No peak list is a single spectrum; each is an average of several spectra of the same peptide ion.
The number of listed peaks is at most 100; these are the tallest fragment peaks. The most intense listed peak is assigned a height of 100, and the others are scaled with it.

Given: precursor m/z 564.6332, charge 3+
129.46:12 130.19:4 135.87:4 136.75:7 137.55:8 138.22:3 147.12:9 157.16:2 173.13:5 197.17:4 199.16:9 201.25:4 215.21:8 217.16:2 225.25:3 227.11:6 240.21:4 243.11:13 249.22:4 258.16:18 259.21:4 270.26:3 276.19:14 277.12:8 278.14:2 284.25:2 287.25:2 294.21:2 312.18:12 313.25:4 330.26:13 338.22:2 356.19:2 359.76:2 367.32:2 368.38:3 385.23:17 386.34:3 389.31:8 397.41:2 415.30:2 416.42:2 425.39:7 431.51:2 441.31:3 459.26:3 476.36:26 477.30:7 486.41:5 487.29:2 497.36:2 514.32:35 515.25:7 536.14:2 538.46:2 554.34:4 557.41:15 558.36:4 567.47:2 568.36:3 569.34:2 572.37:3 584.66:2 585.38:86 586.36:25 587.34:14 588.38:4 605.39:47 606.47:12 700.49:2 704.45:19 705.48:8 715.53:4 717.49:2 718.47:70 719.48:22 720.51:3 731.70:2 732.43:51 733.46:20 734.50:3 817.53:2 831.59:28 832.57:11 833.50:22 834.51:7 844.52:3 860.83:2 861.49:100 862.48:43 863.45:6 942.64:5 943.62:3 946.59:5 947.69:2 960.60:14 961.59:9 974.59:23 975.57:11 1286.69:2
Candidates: {"RIDEAFEILESIEK": 0.99}
Modified residues: none; Chemical formula: C75H122N18O26; Calculated monoisotopic mass: 1690.8778 Da; Matched intensity: 70%; Bonds covered: 12 of 13; Residues the ladder does not order: R1-I2
Annotated peaks: 861.49 b7, 585.38 b5, 718.47 y6, 732.43 b6, 605.39 y5, 862.48 b7 M+1, 514.32 b4, 831.59 y7, 476.36 y4, 586.36 b5 M+1, 974.59 b8, 719.48 y6 M+1, 733.46 b6 M+1, 704.45 a6, 385.23 b3, 557.41 a5, 960.60 y8, 276.19 y2, 606.47 y5 M+1, 832.57 y7 M+1, 975.57 b8 M+1, 961.59 y8 M+1, 147.12 y1, 389.31 y3, 515.25 b4 M+1, 477.30 y4 M+1, 554.34 y9^2+, 130.19 y1-NH3, 459.26 y4-NH3, 270.26 b2, 386.34 b3 M+1, 568.36 b5-NH3, 431.51 b7^2+, 359.76 y6^2+, 416.42 y7^2+

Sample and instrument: Species sampled: Zea mays. Method used for fragmentation: HCD. Low-resolution MS/MS; allow 0.5 m/z on fragment masses.